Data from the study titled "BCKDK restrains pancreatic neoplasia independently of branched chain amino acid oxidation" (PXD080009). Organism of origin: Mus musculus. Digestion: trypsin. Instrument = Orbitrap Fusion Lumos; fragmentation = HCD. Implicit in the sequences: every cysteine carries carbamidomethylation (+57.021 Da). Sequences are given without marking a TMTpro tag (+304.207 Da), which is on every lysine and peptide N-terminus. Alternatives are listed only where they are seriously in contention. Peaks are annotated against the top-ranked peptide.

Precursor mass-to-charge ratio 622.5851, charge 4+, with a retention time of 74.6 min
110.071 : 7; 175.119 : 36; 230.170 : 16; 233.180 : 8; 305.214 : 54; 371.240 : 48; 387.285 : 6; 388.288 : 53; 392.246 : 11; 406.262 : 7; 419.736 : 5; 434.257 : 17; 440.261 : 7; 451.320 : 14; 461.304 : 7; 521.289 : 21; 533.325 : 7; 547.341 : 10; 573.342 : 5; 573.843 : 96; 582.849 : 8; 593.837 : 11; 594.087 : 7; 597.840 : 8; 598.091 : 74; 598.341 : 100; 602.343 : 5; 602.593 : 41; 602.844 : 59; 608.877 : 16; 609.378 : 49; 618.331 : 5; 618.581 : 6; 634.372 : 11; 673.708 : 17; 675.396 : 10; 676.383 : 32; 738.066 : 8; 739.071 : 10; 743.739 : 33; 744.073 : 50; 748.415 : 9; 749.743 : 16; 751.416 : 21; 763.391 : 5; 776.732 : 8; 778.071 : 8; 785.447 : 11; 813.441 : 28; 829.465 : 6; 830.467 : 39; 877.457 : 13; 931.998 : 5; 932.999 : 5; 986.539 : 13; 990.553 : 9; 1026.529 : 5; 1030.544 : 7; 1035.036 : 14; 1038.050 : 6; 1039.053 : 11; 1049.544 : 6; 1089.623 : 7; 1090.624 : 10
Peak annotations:
* 175.12 = y1
* 305.21 = intact tag
* 371.24 = y3
* 392.25 = b1
* 419.74 = y7-H3PO4++
* 440.26 = y4-H3PO4
* 521.29 = b2
* 598.09 = prec-H3PO4++++
* 598.34 = prec-H3PO4++++ 13C
* 618.33 = prec-NH3++++
* 618.58 = prec-NH3++++ 13C
* 634.37 = b3
* 748.42 = b4
* 877.46 = b5
Likeliest peptide: SELNEIKENQRS[Phospho]PVR - 0.99
Modifications: phosphorylation on S12
Chemical formula: C90[13C]14H178N27[15N]4O36P
Calculated mass: 2486.3139 Da
Mass error: -1.1 ppm
Backbone bonds with an ion: 7 of 14
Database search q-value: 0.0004
Protein match: Peptidyl-prolyl cis-trans isomerase G (Ppig, A2AR02)
Measured neutral mass: 2486.311 Da